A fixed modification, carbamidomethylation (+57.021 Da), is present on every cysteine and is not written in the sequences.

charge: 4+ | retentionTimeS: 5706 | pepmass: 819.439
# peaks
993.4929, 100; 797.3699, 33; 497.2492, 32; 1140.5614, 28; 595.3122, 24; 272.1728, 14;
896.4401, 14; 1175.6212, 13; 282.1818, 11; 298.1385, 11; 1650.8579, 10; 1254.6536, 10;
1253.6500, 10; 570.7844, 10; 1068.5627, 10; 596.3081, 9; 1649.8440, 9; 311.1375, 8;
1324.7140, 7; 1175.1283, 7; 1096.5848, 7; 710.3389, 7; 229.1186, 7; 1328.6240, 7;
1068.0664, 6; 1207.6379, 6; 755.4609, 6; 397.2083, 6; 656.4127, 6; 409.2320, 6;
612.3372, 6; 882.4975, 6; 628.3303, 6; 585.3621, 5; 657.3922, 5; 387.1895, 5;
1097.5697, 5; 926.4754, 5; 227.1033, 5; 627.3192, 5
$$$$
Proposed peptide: LSVEAQAQVTLNGVSKPEAVLFPVSDWHPR (fairly confident, 90%)
Source protein: Integrin alpha-5 (ITGA5, P08648)
Stretches of unproven order: L1-Q6, A7-V9, T10-L11, N12-K16, P17-V20, P29-R30
Peak labels: 227.1033: PE internal; 229.1186: VE internal; 272.1728: y(2); 282.1818: b(3)-H2O; 298.1385: PEA internal; 387.1895: SVEA internal; 397.2083: PEAV internal; 409.2320: y(3); 497.2492: y(8)(2+); 570.7844: y(9)(2+); 595.3122: y(4); 627.3192: y(10)(2+); 628.3303: b(6); 710.3389: y(5); 797.3699: y(6); 896.4401: y(7); 993.4929: y(8); 1068.0664: y(19)(2+); 1068.5627: y(19)(2+) iso1; 1140.5614: y(9); 1175.1283: y(21)(2+); 1175.6212: y(21)(2+) iso1; 1253.6500: y(10); 1254.6536: y(10) iso1; 1649.8440: y(14); 1650.8579: y(14) iso1

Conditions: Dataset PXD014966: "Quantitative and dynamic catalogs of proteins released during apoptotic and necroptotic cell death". In terms of species, the sample is from Homo sapiens. Recorded for this sample: time: 1 h; method: label-free. Proteins were proteolysed with trypsin. The technique used to fragment the peptides was HCD.